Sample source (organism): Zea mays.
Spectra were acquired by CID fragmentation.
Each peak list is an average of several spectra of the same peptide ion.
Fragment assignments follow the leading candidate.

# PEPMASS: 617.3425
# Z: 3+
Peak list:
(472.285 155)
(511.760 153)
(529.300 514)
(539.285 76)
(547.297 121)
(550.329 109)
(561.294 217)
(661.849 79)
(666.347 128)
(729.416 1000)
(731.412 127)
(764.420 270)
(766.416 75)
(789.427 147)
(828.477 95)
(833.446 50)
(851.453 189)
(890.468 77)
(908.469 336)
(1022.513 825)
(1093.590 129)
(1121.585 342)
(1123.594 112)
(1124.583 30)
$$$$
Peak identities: 472.285 is y4, 511.760 is b10++, 529.300 is y5, 550.329 is b5, 561.294 is b11++, 729.416 is y7, 764.420 is b7, 828.477 is y8, 833.446 is b8-H2O, 851.453 is b8, 890.468 is b9-H2O, 908.469 is b9, 1022.513 is b10, 1093.590 is a11, 1121.585 is b11
Proposed sequence: SLVHLDVSGNVLSGSPLR (probable, 90%)
Modifications: none | Matched intensity: 83% | Backbone bonds with an ion: 8 of 17 | Order not shown by the fragments: S1-L5, D6-V7, L12-S13, S15-R18